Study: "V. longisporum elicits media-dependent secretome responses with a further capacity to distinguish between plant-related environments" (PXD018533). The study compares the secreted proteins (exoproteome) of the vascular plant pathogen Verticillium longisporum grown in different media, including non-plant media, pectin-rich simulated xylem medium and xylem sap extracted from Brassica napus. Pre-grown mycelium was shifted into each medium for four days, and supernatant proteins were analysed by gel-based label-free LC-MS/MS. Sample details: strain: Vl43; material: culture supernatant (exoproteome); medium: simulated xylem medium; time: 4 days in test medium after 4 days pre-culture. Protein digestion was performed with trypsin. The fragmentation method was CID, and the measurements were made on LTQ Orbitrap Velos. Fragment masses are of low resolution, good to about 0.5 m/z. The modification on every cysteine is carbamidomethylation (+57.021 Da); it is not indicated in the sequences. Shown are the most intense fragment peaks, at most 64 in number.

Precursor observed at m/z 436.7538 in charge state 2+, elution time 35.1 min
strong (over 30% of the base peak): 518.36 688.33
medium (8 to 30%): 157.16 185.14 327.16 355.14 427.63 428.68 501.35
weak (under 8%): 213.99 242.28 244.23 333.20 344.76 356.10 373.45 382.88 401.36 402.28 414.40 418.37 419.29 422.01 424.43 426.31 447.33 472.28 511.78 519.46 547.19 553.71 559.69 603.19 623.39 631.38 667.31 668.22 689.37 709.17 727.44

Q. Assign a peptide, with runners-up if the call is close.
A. ALGIANWK
Probability: 0.99
Other contenders: n/a

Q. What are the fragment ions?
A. 688.33 [y6], 518.36 [y4], 427.63 [parent-H2O++], 185.14 [b2], 355.14 [b4], 157.16 [a2], 327.16 [a4], 501.35 [y4-NH3], 689.37 [y6 isotope], 447.33 [y3], 631.38 [y5], 242.28 [b3], 401.36 [y7++], 344.76 [y6++], 333.20 [y2], 356.10 [b4 isotope], 519.46 [y4 isotope]

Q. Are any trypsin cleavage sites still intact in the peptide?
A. It has none.

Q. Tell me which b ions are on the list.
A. b2, b3 and b4.

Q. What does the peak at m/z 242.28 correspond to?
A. Ion b3 is the peak at m/z 242.28: the first 3 residues (ALG), charge 1+.

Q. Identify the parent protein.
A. Alpha-galactosidase (BN1708_011350, A0A0G4L0C7), residues 361 to 368 (shared; other genes: 3).